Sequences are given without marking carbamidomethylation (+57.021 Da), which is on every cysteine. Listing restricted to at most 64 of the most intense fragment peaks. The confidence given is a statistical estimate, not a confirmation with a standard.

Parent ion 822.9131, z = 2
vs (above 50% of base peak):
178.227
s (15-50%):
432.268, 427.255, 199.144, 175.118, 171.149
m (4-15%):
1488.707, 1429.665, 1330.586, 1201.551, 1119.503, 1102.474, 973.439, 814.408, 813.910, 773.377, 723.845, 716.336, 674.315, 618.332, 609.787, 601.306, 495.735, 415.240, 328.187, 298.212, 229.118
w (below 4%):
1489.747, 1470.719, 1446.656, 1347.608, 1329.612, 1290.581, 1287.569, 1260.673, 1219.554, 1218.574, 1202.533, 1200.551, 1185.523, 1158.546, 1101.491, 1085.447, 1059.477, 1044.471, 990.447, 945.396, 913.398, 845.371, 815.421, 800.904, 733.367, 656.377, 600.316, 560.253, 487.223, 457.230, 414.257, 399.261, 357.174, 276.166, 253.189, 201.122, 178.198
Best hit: VVVEVEQEDADTRR - 0.99
Modified residues: none
Molecular formula: C67H113N21O27
Calculated mass: 1643.8115 Da
Precursor error: +0.1 ppm
Intensity explained: 66%
Cleavages seen: 10 of 13
Ions assigned:
171.149  a2
175.118  y1
199.144  b2
201.122  internal VE-CO
229.118  internal VE
298.212  b3
328.187  internal VVE
357.174  internal VEQ
399.261  a4
414.257  y3-H2O
415.240  y3-NH3
427.255  b4
432.268  y3
457.230  internal VEVE
487.223  y8-NH3²⁺
495.735  y8²⁺
560.253  y9²⁺
600.316  y5-H2O
601.306  y5-NH3
609.787  y10²⁺
618.332  y5
674.315  y11²⁺
716.336  y6-NH3
723.845  y12²⁺
733.367  y6
773.377  y13²⁺
813.910  precursor-H2O²⁺
814.408  precursor-NH3²⁺
845.371  y7-NH3
973.439  y8-NH3
990.447  y8
1101.491  y9-H2O
1102.474  y9-NH3
1119.503  y9
1200.551  y10-H2O
1201.551  y10-NH3
1218.574  y10
1329.612  y11-H2O
1330.586  y11-NH3
1347.608  y11
1429.665  y12-NH3
1470.719  b13

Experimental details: In terms of species, the sample is from Arabidopsis thaliana. Conditions of this sample: strain: Col-0; method: IP-MS, 140 min gradient, Orbitrap. The protein sample was treated with trypsin for digestion. The spectra were recorded with HCD fragmentation.